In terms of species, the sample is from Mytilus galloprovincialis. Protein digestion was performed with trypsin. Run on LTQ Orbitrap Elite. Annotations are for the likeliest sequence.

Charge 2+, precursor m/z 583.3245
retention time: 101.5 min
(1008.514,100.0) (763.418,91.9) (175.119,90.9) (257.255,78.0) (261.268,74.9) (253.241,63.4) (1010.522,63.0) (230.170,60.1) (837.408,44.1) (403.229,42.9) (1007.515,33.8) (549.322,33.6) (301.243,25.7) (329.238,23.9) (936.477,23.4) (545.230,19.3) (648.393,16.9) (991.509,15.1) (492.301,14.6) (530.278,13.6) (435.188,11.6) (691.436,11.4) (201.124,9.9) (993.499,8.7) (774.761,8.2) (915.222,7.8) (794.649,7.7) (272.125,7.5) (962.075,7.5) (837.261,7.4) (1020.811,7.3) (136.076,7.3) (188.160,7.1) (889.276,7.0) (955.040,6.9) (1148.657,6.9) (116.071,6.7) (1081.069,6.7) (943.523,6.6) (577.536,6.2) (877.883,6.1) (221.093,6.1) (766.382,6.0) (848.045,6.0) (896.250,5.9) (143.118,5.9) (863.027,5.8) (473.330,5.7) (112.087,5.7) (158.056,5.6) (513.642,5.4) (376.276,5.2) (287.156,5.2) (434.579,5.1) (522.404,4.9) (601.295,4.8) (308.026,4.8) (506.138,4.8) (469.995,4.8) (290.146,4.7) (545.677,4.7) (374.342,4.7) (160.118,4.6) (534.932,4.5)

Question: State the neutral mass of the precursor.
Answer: Neutral mass = 2 × (m/z − 1.00728) = 1164.634 Da.

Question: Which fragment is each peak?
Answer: 175.12 -> y1 +R | 290.15 -> y2 +D | 403.23 -> y3 +I | 837.41 -> y7 | 329.24 -> b1 +(+229.16)-V | 492.30 -> b2 +Y | 549.32 -> b3 +G | 648.39 -> b4 +V | 763.42 -> b5 +D | 301.24 -> a1 | 272.13 -> int GVD | 435.19 -> int YGVD | 112.09 -> Imm-R-NH3 | 136.08 -> Imm-Y | 230.17 -> whole tag

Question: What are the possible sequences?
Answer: (+229.16)-VYGVDIDR (confidence 99%)

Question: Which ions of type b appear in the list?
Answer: b1, b2, b3, b4 and b5.

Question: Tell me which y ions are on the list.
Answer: y1, y2, y3 and y7.